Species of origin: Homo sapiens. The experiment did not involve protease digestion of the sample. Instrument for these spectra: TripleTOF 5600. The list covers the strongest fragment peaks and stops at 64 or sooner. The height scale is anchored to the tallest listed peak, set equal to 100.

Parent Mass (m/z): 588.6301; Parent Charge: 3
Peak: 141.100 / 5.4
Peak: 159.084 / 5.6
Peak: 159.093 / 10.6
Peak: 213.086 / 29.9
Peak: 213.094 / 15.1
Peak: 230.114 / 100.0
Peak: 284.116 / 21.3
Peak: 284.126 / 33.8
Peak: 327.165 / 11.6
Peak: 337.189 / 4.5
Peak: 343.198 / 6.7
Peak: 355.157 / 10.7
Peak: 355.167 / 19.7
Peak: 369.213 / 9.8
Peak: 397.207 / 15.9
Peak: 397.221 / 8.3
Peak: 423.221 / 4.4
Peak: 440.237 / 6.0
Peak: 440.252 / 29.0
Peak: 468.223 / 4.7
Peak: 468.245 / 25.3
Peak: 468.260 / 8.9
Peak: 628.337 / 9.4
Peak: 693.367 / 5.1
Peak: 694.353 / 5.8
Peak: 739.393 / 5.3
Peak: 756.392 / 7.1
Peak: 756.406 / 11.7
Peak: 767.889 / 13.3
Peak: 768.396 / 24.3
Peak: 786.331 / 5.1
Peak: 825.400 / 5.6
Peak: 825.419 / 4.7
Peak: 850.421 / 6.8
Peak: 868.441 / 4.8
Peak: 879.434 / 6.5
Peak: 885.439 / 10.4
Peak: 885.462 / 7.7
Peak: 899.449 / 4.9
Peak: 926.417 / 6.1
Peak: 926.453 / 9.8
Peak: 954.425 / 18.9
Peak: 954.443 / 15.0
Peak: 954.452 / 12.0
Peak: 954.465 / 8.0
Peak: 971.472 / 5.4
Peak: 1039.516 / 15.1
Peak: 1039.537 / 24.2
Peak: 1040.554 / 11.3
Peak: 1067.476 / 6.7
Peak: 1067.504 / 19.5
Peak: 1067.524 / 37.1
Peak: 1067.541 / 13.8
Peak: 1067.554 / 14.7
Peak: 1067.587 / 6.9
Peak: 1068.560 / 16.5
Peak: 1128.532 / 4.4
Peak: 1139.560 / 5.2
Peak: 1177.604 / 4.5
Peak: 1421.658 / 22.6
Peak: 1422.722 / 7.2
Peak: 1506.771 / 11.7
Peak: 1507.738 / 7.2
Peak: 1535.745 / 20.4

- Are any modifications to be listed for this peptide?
  No, nothing to report.

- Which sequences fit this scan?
  APDALPAGWEQRELPN
Probability: 0.99

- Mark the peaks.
  230.114: y2, 343.198: y3, 628.337: y5, 756.406: y6, 885.439: y7, 1128.532: y9, 284.126: b3, 355.157: b4, 468.245: b5, 693.367: b8, 879.434: b9, 1421.658: b13, 767.889: b14^2+, 213.086: y2-NH3, 739.393: y6-NH3, 868.441: y7-NH3, 141.100: a2, 327.165: a4, 440.252: a5, 397.207: PDAL internal, 159.093: immonium W, 768.396: b14^2+ 13C

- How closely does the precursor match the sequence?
  The m/z should be 588.6286 in theory, so the error is +2.6 ppm.

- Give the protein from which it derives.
  NEDD4-like E3 ubiquitin-protein ligase WWP2 (WWP2, O00308), residues 298 to 313.

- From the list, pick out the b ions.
  b3, b4, b5, b8, b9, b13 and b14.

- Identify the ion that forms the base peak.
  mz=230.114; ion=y2; description=the last 2 residues (PN), charge 1+